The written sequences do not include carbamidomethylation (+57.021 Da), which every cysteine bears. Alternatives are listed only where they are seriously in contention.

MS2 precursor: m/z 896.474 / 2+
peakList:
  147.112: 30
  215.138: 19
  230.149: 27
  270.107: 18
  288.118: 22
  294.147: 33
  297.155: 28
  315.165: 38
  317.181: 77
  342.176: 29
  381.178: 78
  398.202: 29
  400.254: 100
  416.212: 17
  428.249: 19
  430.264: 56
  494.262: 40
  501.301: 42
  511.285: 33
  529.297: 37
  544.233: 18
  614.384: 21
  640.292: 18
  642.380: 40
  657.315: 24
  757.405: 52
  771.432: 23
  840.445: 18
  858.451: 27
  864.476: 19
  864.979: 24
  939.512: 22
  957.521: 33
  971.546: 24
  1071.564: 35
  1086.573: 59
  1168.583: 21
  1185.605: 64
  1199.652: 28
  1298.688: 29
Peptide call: KGETLIDTVNNILSM[+15.9949]K (secure, 99%)
Mods: oxidation on M15 | Formula: C76H134N20O27S | Monoisotopic mass: 1790.9448 Da | Intensity explained: 88% | Cleavages seen: 13 of 15 | Taxon: Flavobacterium johnsoniae | Stretches of unproven order: K1-E3
Interpreted peaks: 147.112 -> y1; 215.138 -> TL internal; 230.149 -> y2-CH4SO; 270.107 -> GET-H2O internal; 288.118 -> GET internal; 294.147 -> y2; 297.155 -> b3-H2O; 315.165 -> b3; 317.181 -> y3-CH4SO; 342.176 -> NNI internal; 381.178 -> y3; 398.202 -> b4-H2O; 416.212 -> b4; 428.249 -> NILS internal; 430.264 -> y4-CH4SO; 494.262 -> y4; 501.301 -> a5; 511.285 -> b5-H2O; 529.297 -> b5; 614.384 -> a6; 642.380 -> b6; 757.405 -> b7; 771.432 -> y7-CH4SO; 840.445 -> b8-H2O; 858.451 -> b8; 864.476 -> parent-CH4SO 2+; 864.979 -> parent-CH4SO 2+ iso1; 939.512 -> b9-H2O; 957.521 -> b9; 971.546 -> y9-CH4SO; 1071.564 -> b10; 1086.573 -> y10-CH4SO; 1168.583 -> b11-NH3; 1185.605 -> b11; 1199.652 -> y11-CH4SO; 1298.688 -> b12

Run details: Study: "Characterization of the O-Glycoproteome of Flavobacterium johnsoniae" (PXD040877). This one is from Flavobacterium johnsoniae UW101. Sample conditions: strain: UW101; material: soluble fraction; extract: SDS-PAGE gel bands, trypsin digest. Enzyme: trypsin. Spectrometer: Orbitrap Fusion Lumos.